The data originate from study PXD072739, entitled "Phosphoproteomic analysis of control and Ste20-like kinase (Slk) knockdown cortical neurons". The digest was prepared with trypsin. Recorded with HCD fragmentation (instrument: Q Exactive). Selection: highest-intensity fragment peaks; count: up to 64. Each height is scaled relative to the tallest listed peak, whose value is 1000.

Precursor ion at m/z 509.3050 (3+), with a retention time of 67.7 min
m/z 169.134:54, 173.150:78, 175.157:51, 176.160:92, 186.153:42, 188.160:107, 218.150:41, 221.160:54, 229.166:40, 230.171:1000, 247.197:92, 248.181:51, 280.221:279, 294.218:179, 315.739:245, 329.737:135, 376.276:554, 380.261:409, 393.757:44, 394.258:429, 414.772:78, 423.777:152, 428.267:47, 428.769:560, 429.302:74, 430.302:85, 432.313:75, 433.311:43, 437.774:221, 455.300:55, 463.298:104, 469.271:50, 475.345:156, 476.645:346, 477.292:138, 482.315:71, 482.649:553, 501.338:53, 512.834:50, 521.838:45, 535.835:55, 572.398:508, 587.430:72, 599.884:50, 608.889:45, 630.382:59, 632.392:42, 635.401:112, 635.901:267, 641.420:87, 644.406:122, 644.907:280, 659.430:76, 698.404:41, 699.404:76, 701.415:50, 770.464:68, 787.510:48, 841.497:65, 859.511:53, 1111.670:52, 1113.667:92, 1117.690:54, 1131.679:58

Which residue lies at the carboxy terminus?
Lysine, K.

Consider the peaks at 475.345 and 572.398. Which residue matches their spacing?
A difference of 97.053 is observed; it matches proline (P), residue mass 97.053.

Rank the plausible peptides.
[+229.1629]-K[+229.1629]AES[+79.9663]PVK[+229.1629]
Posterior probability: 0.99

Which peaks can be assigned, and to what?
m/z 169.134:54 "none", 173.150:78 "none", 175.157:51 "none", 176.160:92 "none", 186.153:42 "none", 188.160:107 "none", 218.150:41 "none", 221.160:54 "none", 229.166:40 "none", 230.171:1000 "cleaved tag", 247.197:92 "none", 248.181:51 "none", 280.221:279 "none", 294.218:179 "b1 2+", 315.739:245 "none", 329.737:135 "b2 2+", 376.276:554 "y1", 380.261:409 "none", 393.757:44 "none", 394.258:429 "b3 2+", 414.772:78 "none", 423.777:152 "none", 428.267:47 "none", 428.769:560 "b4-H3PO4 2+", 429.302:74 "none", 430.302:85 "none", 432.313:75 "none", 433.311:43 "none", 437.774:221 "none", 455.300:55 "none", 463.298:104 "none", 469.271:50 "none", 475.345:156 "y2", 476.645:346 "parent-H3PO4 3+", 477.292:138 "b5-H3PO4 2+", 482.315:71 "none", 482.649:553 "none", 501.338:53 "none", 512.834:50 "none", 521.838:45 "none", 535.835:55 "none", 572.398:508 "y3", 587.430:72 "b1", 599.884:50 "none", 608.889:45 "none", 630.382:59 "none", 632.392:42 "none", 635.401:112 "none", 635.901:267 "none", 641.420:87 "y4-H3PO4", 644.406:122 "none", 644.907:280 "none", 659.430:76 "none", 698.404:41 "none", 699.404:76 "none", 701.415:50 "none", 770.464:68 "y5-H3PO4", 787.510:48 "b3", 841.497:65 "y6-H3PO4", 859.511:53 "none", 1111.670:52 "none", 1113.667:92 "none", 1117.690:54 "none", 1131.679:58 "none"